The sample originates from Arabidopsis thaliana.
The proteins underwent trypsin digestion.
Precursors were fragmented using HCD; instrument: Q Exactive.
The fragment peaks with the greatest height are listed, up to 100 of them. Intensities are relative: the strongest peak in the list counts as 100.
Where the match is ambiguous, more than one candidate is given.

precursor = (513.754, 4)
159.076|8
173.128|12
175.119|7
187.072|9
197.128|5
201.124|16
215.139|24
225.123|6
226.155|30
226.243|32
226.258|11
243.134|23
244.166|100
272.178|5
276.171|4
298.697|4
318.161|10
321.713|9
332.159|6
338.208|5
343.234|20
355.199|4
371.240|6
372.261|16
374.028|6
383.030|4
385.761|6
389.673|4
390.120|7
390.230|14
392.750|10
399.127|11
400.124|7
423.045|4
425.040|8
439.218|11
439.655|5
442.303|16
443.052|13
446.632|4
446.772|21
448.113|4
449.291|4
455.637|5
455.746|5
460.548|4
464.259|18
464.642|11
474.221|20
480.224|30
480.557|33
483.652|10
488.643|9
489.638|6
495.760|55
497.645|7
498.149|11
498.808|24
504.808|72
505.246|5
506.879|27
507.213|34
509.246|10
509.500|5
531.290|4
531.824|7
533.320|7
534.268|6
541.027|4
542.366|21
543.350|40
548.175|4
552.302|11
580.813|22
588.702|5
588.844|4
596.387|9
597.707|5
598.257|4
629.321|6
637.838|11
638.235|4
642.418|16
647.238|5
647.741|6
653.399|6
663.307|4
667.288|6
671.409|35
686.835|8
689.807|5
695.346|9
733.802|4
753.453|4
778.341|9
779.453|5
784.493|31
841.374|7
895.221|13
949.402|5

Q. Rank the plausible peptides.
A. FKGNSEDNGLINS[+79.9663]PKPVR
P(correct): 0.99

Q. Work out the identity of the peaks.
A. 175.119 (y1), 276.171 (b2), 298.697 (y5++), 332.159 (b6++), 371.240 (y3), 389.673 (b7++), 390.230 (y7-H3PO4++), 439.218 (y7++), 446.772 (y8-H3PO4++), 495.760 (y8++), 509.246 (prec-H2O++++), 509.500 (prec-NH3++++), 531.824 (y10-H3PO4++), 534.268 (b5), 552.302 (y9++), 580.813 (y10++), 588.844 (y11-H3PO4++), 596.387 (y5), 629.321 (y11-NH3++), 637.838 (y11++), 663.307 (b6), 686.835 (y12-NH3++), 695.346 (y12++), 778.341 (b7), 779.453 (y7-H3PO4), 949.402 (b9)

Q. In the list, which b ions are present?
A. b2, b5, b6, b7 and b9.

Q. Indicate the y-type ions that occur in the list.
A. y1, y3, y5, y7, y8, y9, y10, y11 and y12.

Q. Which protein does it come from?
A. Protein PLASTID MOVEMENT IMPAIRED 2 (PMI2, Q9C9N6), residues 533 to 550 (not unique: other genes encoding it, 2).